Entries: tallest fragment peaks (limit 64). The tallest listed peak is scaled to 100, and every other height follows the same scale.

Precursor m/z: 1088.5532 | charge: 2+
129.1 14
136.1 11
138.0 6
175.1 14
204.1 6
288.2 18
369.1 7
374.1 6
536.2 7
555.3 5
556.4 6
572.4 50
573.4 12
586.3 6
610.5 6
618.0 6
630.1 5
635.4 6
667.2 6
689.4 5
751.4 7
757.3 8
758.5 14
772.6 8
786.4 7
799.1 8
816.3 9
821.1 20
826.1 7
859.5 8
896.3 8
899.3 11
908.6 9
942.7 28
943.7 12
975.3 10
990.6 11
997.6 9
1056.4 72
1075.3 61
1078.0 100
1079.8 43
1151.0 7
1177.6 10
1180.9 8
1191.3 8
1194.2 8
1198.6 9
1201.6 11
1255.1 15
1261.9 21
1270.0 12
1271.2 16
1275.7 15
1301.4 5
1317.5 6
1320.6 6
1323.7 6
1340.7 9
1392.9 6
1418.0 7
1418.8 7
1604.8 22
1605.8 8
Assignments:
y1	175.1
y2	288.2
b4	536.2
y5-17	555.3
y5	572.4
y5+i	573.4
b5	635.4
b6-17	689.4
y7	758.5
y15^2	821.1
b15^2	859.5
y17^2	942.7
b8	975.3
precursor-18^2	1079.8
y11	1201.6
y12-17	1340.7
b12	1418.8
b14	1604.8
b14+i	1605.8
Interpretation: YENEVALRQSVEADINGLR
Match confidence: secure, 99%
Could also be: nothing close
Theoretical neutral mass: 2175.0920 Da
Share of listed intensity explained: 33%
Bond coverage: 9 of 18
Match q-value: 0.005
Source protein: Keratin, type I cytoskeletal 10 (KRT10, P13645)
Protein positions: 238-256
Measured neutral mass: 2175.092 Da
Stretches of unproven order: Y1-E2, N3-E4, A6-R8, Q9-E12, A13-D14, N16-G17

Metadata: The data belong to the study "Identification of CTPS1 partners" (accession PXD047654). The biological material was derived from Homo sapiens. Sample conditions: strain: HEK293T; material: cells; extract: GFP-Trap immunoprecipitate, on-bead tryptic digest. Proteolysis was carried out with trypsin. MS instrument: Orbitrap Fusion | fragmentation: HCD. Fragment tolerance: 0.5 m/z.